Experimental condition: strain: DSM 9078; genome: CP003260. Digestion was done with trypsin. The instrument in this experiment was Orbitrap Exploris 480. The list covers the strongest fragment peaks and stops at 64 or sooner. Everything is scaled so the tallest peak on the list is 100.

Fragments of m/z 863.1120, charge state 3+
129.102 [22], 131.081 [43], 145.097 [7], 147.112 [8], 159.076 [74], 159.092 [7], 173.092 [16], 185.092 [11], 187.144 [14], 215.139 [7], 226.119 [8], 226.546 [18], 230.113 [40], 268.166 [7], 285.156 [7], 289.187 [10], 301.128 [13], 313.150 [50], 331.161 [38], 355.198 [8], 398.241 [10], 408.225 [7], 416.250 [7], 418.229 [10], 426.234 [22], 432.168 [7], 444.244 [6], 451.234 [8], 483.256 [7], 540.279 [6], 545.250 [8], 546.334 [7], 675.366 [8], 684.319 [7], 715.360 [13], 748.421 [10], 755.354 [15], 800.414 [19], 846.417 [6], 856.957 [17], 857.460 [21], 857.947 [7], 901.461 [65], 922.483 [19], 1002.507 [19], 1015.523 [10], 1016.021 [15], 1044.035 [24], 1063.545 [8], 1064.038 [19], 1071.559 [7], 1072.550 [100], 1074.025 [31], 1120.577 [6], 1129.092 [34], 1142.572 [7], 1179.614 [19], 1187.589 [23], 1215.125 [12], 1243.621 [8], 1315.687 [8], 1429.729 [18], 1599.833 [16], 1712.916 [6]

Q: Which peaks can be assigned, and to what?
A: 147.112 = y1; 289.187 = y3; 145.097 = y3^2; 418.229 = y4; 675.366 = y6; 901.461 = y8; 451.234 = y8^2; 1002.507 = y9; 1187.589 = y11; 1315.687 = y12; 1429.729 = y13; 715.360 = y13^2; 1599.833 = y15; 800.414 = y15^2; 1712.916 = y16; 856.957 = y16^2; 922.483 = y17^2; 1015.523 = y18^2; 1044.035 = y19^2; 1072.550 = y20^2; 1129.092 = y21^2; 1179.614 = y22^2; 1215.125 = y23^2; 159.076 = b2; 230.113 = b3; 331.161 = b4; 444.244 = b5; 129.102 = y1-H2O; 1063.545 = y20-H2O^2; 1064.038 = y20-NH3^2; 1120.577 = y21-NH3^2; 313.150 = b4-H2O; 426.234 = b5-H2O; 483.256 = b6-H2O; 540.279 = b7-H2O; 131.081 = a2; 416.250 = a5; 173.092 = int. AT; 187.144 = int. TL-CO; 215.139 = int. TL; 285.156 = int. GIN; 301.128 = int. GGW; 398.241 = int. LGIN; 432.168 = int. GGWM; 684.319 = int. PEEKEA; 159.092 = immonium W; 857.460 = y16^2 isotope; 1016.021 = y18^2 isotope

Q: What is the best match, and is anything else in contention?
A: SAATLGGWMLGINKNATPEEKEAAK (very high)